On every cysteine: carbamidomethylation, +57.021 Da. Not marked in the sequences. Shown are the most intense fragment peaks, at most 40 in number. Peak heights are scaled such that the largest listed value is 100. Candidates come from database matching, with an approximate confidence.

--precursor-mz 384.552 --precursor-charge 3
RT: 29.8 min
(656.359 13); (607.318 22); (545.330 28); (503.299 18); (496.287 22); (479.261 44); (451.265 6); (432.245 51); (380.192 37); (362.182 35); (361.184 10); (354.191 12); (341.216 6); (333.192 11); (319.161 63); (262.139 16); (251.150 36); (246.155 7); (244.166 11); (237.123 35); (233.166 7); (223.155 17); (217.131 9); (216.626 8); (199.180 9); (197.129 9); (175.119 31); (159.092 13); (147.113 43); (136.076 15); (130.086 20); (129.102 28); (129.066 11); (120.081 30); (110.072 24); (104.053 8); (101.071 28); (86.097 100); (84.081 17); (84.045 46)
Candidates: {"HIEVQLLGDK": "confident"}
Modified residues: none
Molecular formula: C51H86N14O16
Calculated monoisotopic mass: 1150.6346 Da
Share of listed intensity explained: 72%
Backbone bonds with an ion: 8 of 9
Protein match: Pyruvate carboxylase (PSYICH_LOCUS11609, A0A9P0CYZ9)
Residues: 238-247
Precursor neutral mass: 1150.634 Da
Order not fixed by the main ion series: H1-I2
Identified fragments: imm(E-H2O) = 84.045, imm(K-NH3) = 84.081, imm(L/I) = 86.097, imm(Q) = 101.071, imm(H) = 110.072, y1-H2O = 129.102, y1-NH3 = 130.086, y1 = 147.113, y4(2+) = 216.626, a2 = 223.155, b2 = 251.150, y2 = 262.139, y3 = 319.161, internal VQL = 341.216, b3-H2O = 362.182, b3 = 380.192, y4 = 432.245, a4 = 451.265, b4 = 479.261, y5 = 545.330, b5 = 607.318, y6-NH3 = 656.359

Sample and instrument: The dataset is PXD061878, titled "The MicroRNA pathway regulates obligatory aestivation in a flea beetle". Species of origin: Psylliodes chrysocephalus. The sample: material: whole body, adult females (pool of 4). The sample was digested using trypsin. Instrument = Q Exactive; fragmentation = HCD.